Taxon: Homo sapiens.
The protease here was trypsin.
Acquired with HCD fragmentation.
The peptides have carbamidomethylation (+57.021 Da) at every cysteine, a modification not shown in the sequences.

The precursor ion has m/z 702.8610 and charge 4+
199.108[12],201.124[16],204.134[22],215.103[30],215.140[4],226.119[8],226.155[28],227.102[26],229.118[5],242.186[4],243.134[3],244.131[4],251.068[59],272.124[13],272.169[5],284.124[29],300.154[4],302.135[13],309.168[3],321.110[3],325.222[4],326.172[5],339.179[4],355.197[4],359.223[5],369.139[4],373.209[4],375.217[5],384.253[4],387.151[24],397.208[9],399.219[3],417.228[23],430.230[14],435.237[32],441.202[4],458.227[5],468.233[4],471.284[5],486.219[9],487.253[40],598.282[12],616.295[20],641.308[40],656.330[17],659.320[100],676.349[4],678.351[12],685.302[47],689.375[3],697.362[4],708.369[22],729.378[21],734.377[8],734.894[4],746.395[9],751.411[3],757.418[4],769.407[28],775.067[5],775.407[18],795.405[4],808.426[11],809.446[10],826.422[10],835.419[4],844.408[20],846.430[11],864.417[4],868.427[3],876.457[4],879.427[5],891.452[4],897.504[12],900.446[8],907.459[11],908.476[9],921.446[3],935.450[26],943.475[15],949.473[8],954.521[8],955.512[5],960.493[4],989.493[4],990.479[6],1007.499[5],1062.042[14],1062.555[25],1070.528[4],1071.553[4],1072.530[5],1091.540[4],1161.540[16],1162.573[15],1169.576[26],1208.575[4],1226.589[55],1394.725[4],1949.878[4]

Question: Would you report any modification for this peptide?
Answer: No, there is none to report.

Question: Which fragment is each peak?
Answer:
mz,ion
204.134,y2
244.131,y5++
272.124,b3
284.124,GPE internal
300.154,IEG internal
302.135,DVS internal
325.222,PKV internal
326.172,PEV internal
369.139,b4-H2O
387.151,b4
397.208,IEGP internal
430.230,y4
458.227,a5
486.219,b5
487.253,y5
598.282,y6-H2O
616.295,y6
656.330,PKVESD internal
708.369,y20+++
729.378,y7
775.067,y22+++
826.422,y16-H2O++
835.419,y16++
844.408,y8
846.430,y24+++
943.475,y9
949.473,y18++
1062.042,y20++
1169.576,y11
1208.575,y12-H2O
1226.589,y12

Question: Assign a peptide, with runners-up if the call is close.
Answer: {"GDVDVSLPKVESDLKGPEVDIEGPEGK": "firm, 99%"}

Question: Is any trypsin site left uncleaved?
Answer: Missed cleavages: 2; C-terminal to K9 and K15.

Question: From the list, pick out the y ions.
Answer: y2, y4, y5, y6, y7, y8, y9, y11, y12, y16, y18, y20, y22 and y24.